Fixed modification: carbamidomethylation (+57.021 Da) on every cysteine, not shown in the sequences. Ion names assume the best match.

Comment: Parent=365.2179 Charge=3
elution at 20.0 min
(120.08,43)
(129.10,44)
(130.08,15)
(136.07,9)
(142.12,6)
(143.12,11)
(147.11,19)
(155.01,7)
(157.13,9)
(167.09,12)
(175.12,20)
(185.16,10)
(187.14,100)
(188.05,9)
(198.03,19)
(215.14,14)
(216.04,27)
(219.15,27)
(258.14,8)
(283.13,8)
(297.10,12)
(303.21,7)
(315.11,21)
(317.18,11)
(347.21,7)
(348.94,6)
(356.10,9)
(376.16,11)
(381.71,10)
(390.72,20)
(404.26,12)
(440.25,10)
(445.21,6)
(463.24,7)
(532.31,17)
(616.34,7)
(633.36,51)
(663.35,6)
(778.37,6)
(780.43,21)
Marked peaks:
175.12: y1
303.21: y2
404.26: y3
532.31: y4
633.36: y5
317.18: y5(2+)
780.43: y6
390.72: y6(2+)
440.25: y7(2+)
215.14: b2
616.34: y5-17
381.71: y6-18(2+)
187.14: a2
120.08: F immonium
Sequence: TIVFTQTKR
Probability correct: 99%
Modified residues: none
Explained intensity: 51%
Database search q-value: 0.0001

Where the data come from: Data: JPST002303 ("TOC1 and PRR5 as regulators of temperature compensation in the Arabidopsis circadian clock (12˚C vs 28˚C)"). Sample origin: Arabidopsis thaliana. Proteins were proteolysed with trypsin. Fragmentation: HCD; instrument: Orbitrap Exploris 480.